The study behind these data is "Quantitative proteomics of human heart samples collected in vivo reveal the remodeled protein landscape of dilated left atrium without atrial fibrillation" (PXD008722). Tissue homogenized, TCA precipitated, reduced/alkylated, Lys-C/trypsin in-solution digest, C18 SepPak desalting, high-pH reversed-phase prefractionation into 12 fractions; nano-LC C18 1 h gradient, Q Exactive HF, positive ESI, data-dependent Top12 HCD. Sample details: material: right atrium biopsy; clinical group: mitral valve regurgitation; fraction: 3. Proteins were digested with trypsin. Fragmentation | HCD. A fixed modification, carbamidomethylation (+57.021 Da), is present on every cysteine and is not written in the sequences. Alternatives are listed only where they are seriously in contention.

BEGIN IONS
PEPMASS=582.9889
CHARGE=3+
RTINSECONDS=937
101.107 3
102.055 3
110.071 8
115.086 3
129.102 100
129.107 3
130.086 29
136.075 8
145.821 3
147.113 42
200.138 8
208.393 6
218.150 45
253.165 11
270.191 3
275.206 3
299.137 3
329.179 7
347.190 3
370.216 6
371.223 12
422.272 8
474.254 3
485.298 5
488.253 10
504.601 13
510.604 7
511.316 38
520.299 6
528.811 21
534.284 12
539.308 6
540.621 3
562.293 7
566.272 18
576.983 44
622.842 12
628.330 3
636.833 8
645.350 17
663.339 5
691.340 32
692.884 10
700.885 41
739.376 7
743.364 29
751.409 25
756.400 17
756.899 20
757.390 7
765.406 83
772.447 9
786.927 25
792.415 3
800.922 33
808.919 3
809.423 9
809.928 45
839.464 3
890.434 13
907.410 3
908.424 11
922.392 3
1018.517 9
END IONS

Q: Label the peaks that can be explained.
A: 147.113 -> y1, 218.150 -> y2, 347.190 -> y3, 772.447 -> y7, 528.811 -> y9 2+, 739.376 -> y12 2+, 270.191 -> b2, 562.293 -> b4, 691.340 -> b5, 488.253 -> b7 2+, 636.833 -> b10 2+, 700.885 -> b11 2+, 765.406 -> b12 2+, 800.922 -> b13 2+, 129.102 -> y1-H2O, 130.086 -> y1-NH3, 200.138 -> y2-H2O, 329.179 -> y3-H2O, 520.299 -> y9-NH3 2+, 808.919 -> y13-NH3 2+, 253.165 -> b2-NH3, 628.330 -> b10-NH3 2+, 756.400 -> b12-H2O 2+, 756.899 -> b12-NH3 2+, 792.415 -> b13-NH3 2+, 663.339 -> a5, 576.983 -> parent-H2O 3+, 101.107 -> immonium K, 102.055 -> immonium E, 136.075 -> immonium Y

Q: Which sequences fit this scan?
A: IRYEEQRPSLKEAK (almost certain)

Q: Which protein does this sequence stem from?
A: Nexilin (NEXN, Q0ZGT2), residues 210 to 223.

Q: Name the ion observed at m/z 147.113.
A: The m/z 147.113 peak is y1, meaning the last residue (K), charge 1+.

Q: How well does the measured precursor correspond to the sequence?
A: Error in ppm: +1.4 (calculated m/z 582.9881).